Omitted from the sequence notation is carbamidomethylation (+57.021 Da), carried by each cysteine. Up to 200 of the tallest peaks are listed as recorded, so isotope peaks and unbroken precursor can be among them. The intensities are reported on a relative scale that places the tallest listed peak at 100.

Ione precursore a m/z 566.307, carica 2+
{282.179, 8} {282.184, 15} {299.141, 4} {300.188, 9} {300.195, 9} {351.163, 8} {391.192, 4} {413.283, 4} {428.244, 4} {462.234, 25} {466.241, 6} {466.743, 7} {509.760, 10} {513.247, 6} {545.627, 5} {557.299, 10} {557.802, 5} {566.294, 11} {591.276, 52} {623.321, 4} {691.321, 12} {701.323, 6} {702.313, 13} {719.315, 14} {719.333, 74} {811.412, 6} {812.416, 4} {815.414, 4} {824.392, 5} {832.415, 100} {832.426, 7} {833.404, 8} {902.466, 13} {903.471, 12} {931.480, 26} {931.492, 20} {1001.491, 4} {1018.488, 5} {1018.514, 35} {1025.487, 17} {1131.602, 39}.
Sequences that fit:
1) ISVLQEAESR (confidence 99%)
PTMs: none
Molecular formula: C47H82N14O18
Calculated mass: 1130.5932 Da
Matched intensity: 70%
Bond coverage: 7 of 9
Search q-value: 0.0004
Precursor neutral mass: 1130.599 Da
Identified fragments:
- 832.415: y7
- 719.333: y6
- 591.276: y5
- 1131.602: precursor
- 1018.514: y9
- 931.480: y8
- 462.234: y4
- 702.313: y6-NH3
- 557.299: precursor-H2O²⁺
- 509.760: y9²⁺
- 300.195: b3
- 351.163: y6-H2O²⁺
- 282.179: b3-H2O
- 466.743: y8²⁺+i
- 701.323: y6-H2O
- 466.241: y8²⁺
- 557.802: precursor-H2O²⁺+i
- 391.192: y3
- 1001.491: y9-NH3
- 413.283: b4

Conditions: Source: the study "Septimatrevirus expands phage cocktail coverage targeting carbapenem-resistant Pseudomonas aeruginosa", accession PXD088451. The protease used was trypsin. The peptides were measured on timsTOF HT.